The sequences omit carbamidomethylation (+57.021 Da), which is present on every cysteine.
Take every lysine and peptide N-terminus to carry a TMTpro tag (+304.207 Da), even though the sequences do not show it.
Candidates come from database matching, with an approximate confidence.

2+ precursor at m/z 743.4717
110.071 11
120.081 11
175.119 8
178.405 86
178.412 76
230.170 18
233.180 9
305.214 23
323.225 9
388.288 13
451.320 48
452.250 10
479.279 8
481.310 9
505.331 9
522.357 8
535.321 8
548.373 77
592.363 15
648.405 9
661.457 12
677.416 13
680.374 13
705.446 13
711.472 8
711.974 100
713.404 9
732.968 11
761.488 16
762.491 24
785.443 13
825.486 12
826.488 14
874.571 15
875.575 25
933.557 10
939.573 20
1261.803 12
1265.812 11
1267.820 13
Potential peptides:
1. M[Oxidation]FILLPK, probability 98%
Modified residues: oxidation on M1
Chemical formula: C59[13C]14H122N10[15N]4O15S
Monoisotopic mass: 1484.9286 Da
Share of listed intensity explained: 30%
Bonds covered: 4 of 6
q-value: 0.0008
Protein match: Serpin B5 (SERPINB5, P36952)
Protein's organism: Homo sapiens
Observed mass: 1484.929 Da
Specificity: one end was not made by the enzyme
Order taken from the database: F2-L4
Interpreted peaks: 120.08 F immonium; 305.21 cleaved tag; 451.32 y1; 452.25 b1; 535.32 b2-CH4SO; 548.37 y2; 648.41 b3-CH4SO; 661.46 y3; 711.47 precursor-CH4SO²⁺; 761.49 b4-CH4SO; 825.49 b4; 874.57 b5-CH4SO

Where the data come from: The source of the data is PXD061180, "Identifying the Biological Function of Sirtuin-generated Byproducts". The specimen is from Homo sapiens. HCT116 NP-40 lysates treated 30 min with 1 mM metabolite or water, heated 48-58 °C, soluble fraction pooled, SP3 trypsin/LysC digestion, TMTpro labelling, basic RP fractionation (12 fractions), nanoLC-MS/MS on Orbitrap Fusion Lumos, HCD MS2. Proteolysis: trypsin. Which instrument and fragmentation? Orbitrap Fusion Lumos and HCD.